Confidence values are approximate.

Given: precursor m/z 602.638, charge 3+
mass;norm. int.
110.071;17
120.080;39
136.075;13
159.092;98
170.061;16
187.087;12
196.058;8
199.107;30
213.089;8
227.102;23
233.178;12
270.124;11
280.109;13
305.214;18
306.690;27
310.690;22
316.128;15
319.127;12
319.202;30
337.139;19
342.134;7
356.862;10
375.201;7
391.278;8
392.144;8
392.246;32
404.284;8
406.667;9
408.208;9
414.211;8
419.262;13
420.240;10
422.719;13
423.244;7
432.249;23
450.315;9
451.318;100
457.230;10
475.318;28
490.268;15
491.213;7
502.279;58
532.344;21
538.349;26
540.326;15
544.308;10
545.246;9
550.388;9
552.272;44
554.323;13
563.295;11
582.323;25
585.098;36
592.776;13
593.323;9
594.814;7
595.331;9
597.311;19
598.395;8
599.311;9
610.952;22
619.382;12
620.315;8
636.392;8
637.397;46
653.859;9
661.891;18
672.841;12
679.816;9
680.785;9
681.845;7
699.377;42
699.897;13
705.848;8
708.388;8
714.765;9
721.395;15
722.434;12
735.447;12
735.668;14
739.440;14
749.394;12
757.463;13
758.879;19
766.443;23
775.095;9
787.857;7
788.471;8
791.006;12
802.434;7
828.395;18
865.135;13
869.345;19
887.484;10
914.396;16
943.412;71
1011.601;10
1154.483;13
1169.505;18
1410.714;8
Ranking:
#1 (tmtpro)-SC(cam)FEDPEWK(tmtpro) - 99%
Modifications: a TMTpro tag on the N-terminus, carbamidomethylation on C2 and a TMTpro tag on K9 | Monoisotopic mass: 1804.8951 Da | Explained intensity: 34% | Bonds covered: 6 of 8 | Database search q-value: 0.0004 | Organism: Homo sapiens | Measured neutral mass: 1804.892 Da | Order not shown by the fragments: F3-D5
Peak labels:
Imm-F 120.080
Imm-W 159.092
cleaved tag 305.214
y2-NH3++ 310.690
y2++ 319.202
internal FED 392.144
b1 392.246
y4-H2O++ 423.244
y4++ 432.249
y1 451.318
b2 552.272
y2-H2O 619.382
y2 637.397
y3 766.443
b5 943.412
b7 1169.505

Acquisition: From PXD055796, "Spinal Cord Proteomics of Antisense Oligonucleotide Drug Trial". Sample: Homo sapiens. Conditions of this sample: run type: fraction series; material: spinal cord tissue; extract: high-pH reversed-phase peptide fraction; fraction: 62. Cleaved with trypsin. Instrument = Orbitrap Astral; fragmentation = HCD.